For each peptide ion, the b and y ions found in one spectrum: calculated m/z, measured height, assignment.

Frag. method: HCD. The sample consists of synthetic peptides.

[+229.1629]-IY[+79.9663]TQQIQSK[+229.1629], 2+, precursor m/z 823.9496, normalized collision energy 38
343.2543[919] = b_1
376.2757[839] = y_1
463.3078[959] = y_2
586.2839[460] = b_2
591.3663[999] = y_3
687.3316[190] = b_3
704.4504[500] = y_4
943.4488[589] = b_5
960.5676[170] = y_6
1056.5328[350] = b_6
1061.6152[260] = y_7
1184.5914[190] = b_7
1271.6234[40] = b_8
1304.6449[190] = y_8

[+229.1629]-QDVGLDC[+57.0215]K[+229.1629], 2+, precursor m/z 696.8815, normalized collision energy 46
358.2288[270] = b_1
376.2757[190] = y_1
473.2557[999] = b_2
536.3064[360] = y_2
572.3242[100] = b_3
629.3456[220] = b_4
651.3333[80] = y_3
742.4297[40] = b_5
764.4174[30] = y_4
821.4388[80] = y_5
857.4566[120] = b_6
920.5073[60] = y_6
1035.5342[40] = y_7

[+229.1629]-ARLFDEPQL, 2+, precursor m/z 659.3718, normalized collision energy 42
132.1019[20] = y_1
260.1605[30] = y_2
301.2073[30] = b_1
357.2133[70] = y_3
359.2341[40] = b_4(2+)
416.7476[999] = b_5(2+)
457.3084[30] = b_2
481.2689[210] = b_6(2+)
529.7952[140] = b_7(2+)
593.8245[50] = b_8(2+)
717.4609[30] = b_4
832.4879[250] = b_5
961.5305[60] = b_6

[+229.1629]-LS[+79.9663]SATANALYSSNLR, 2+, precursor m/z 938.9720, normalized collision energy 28
175.1190[509] = y_1
288.2030[110] = y_2
343.2543[999] = b_1
402.2459[130] = y_3
489.2780[120] = y_4
510.2526[360] = b_2
576.3100[360] = y_5
668.3218[250] = b_4
739.3734[280] = y_6
852.4574[280] = y_7
923.4945[330] = y_8
954.4495[100] = b_7
1025.4866[200] = b_8
1037.5375[250] = y_9
1108.5746[320] = y_10
1138.5707[180] = b_9
1209.6222[390] = y_11
1280.6593[260] = y_12
1301.6340[120] = b_10
1367.6914[819] = y_13
1702.8251[70] = b_14

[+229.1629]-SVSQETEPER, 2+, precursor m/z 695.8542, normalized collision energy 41
175.1190[889] = y_1
304.1616[30] = y_2
317.2022[480] = b_1
401.2143[999] = y_3
416.2707[320] = b_2
503.3027[240] = b_3
530.2569[70] = y_4
631.3046[170] = y_5
631.3613[190] = b_4
760.4039[410] = b_5
861.4515[230] = b_6
888.4058[50] = y_7
975.4378[210] = y_8
990.4941[300] = b_7
1074.5062[130] = y_9
1087.5469[20] = b_8
1216.5895[150] = b_9

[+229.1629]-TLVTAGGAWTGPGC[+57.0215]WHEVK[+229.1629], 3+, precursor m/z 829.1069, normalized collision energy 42
331.2179[589] = b_1
371.2265[160] = y_4(2+)
376.2757[999] = y_1
444.3019[739] = b_2
475.3441[809] = y_2
543.3704[679] = b_3
572.7922[30] = y_7(2+)
604.3867[739] = y_3
621.3185[50] = y_8(2+)
644.4180[509] = b_4
715.4551[260] = b_5
741.4457[450] = y_4
772.4766[240] = b_6
829.4981[779] = b_7
900.5352[529] = b_8
927.5250[90] = y_5
1086.6145[70] = b_9
1087.5557[40] = y_6
1298.6514[40] = y_9

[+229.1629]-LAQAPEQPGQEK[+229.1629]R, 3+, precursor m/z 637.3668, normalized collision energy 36
175.1190[253] = y_1
266.6920[325] = y_2(2+)
331.2133[24] = y_3(2+)
343.2543[433] = b_1
395.2426[24] = y_4(2+)
414.2914[301] = b_2
423.7534[36] = y_5(2+)
472.2798[397] = y_6(2+)
532.3768[96] = y_2
536.3090[421] = y_7(2+)
542.3500[602] = b_3
600.8303[24] = y_8(2+)
613.3871[999] = b_4
649.3568[578] = y_9(2+)
661.4194[24] = y_3
684.8753[301] = y_10(2+)
710.4398[24] = b_5
748.9046[193] = y_11(2+)
784.4232[650] = y_12(2+)
839.4824[493] = b_6
846.4995[84] = y_5
868.4908[241] = b_12(2+)
943.5522[518] = y_6
967.5410[253] = b_7
1071.6108[60] = y_7
1200.6534[48] = y_8
1249.6738[12] = b_10
1297.7062[361] = y_9
1368.7433[96] = y_10
1378.7164[48] = b_11
1496.8019[12] = y_11

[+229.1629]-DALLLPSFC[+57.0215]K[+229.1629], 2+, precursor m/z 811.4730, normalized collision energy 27
345.1971[110] = b_1
376.2757[40] = y_1
416.2343[110] = b_2
434.2334[10] = y_5(2+)
529.3184[250] = b_3
536.3064[50] = y_2
642.4024[450] = b_4
683.3748[40] = y_3
755.4865[849] = b_5
770.4068[30] = y_4
867.4596[999] = y_5
939.5712[10] = b_7
980.5436[220] = y_6
1093.6277[110] = y_7
1206.7118[30] = y_8
1277.7489[40] = y_9

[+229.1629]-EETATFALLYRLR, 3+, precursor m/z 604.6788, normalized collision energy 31
175.1190[999] = y_1
222.6557[30] = y_3(2+)
288.2030[179] = y_2
304.1874[75] = y_4(2+)
359.2128[134] = b_1
360.7294[134] = y_5(2+)
417.2714[179] = y_6(2+)
452.7900[149] = y_7(2+)
488.2554[179] = b_2
526.3242[134] = y_8(2+)
589.3031[149] = b_3
607.3674[313] = y_4
612.3666[75] = y_10(2+)
660.3402[403] = b_4
662.8904[298] = y_11(2+)
720.4515[313] = y_5
727.4117[283] = y_12(2+)
761.3879[820] = b_5
762.9166[671] = b_11(2+)
819.4587[716] = b_12(2+)
833.5356[224] = y_6
904.5727[134] = y_7
908.4563[343] = b_6
979.4934[686] = b_7
1092.5775[224] = b_8
1152.6888[30] = y_9
1205.6615[45] = b_9

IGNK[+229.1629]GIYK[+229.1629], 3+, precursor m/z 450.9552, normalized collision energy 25
171.1128[70] = b_2
270.1732[20] = y_2(2+)
285.1557[40] = b_3
321.7104[130] = b_4(2+)
350.2212[80] = b_5(2+)
376.2757[270] = y_1
406.7632[60] = b_6(2+)
488.2949[10] = b_7(2+)
533.8549[100] = y_5(2+)
539.3391[999] = y_2
590.8763[100] = y_6(2+)
619.3871[280] = y_7(2+)
642.4136[30] = b_4
652.4232[70] = y_3
699.4351[110] = b_5
709.4446[220] = y_4

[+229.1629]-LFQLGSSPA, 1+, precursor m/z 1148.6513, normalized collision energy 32
187.1077[80] = y_2
274.1397[30] = y_3
343.2543[440] = b_1
490.3227[430] = b_2
531.2773[30] = y_6
618.3813[999] = b_3
731.4653[509] = b_4
788.4868[400] = b_5
875.5188[529] = b_6
962.5508[529] = b_7

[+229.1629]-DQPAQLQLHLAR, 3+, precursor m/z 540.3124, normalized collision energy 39
175.1190[160] = y_1
246.1561[90] = y_2
248.6532[90] = y_4(2+)
305.1952[20] = y_5(2+)
345.1971[100] = b_1
359.2401[140] = y_3
369.2245[10] = y_6(2+)
425.7665[10] = y_7(2+)
473.2557[999] = b_2
496.2990[290] = y_4
570.3085[60] = b_3
609.3831[260] = y_5
641.3456[340] = b_4
687.3906[20] = b_10(2+)
737.4417[210] = y_6
769.4042[260] = b_5
850.5258[170] = y_7
882.4882[70] = b_6
978.5844[70] = y_8
1010.5468[40] = b_7
1049.6215[10] = y_9
1123.6309[10] = b_8